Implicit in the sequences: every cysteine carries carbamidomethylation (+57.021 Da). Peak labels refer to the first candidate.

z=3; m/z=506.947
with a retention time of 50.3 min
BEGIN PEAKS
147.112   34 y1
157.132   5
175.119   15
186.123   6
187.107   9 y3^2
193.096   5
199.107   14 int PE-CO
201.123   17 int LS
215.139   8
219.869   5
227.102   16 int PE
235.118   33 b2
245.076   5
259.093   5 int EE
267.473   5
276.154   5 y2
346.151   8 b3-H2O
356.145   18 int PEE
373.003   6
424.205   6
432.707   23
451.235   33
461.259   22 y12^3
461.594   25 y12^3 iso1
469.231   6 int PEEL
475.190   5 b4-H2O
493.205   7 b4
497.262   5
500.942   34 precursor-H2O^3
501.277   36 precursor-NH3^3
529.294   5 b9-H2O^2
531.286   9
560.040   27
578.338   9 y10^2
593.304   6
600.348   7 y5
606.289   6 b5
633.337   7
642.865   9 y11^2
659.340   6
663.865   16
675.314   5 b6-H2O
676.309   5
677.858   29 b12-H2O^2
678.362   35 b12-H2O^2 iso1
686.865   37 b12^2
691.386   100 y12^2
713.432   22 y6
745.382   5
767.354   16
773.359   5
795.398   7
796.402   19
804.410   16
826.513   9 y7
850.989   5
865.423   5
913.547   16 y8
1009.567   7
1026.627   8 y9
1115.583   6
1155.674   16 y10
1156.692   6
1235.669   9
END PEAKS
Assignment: HPEELSLLRAPEK, 0.99
Calculated monoisotopic mass: 1517.8202 Da
Backbone bonds with an ion: 11 of 12
Protein: Fermitin family homolog 3 (FERMT3, Q86UX7)
Residues: 135-147
Taxon: Homo sapiens
Order not shown by the fragments: R9-A10

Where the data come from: Origin (species): Homo sapiens. Experimental condition: strain: NB4; material: cells; medium: RPMI-1640; method: label-free nanoLC-MS/MS, Q Exactive, Top10 HCD. Proteins were subjected to digestion with trypsin. Peptide fragmentation: HCD.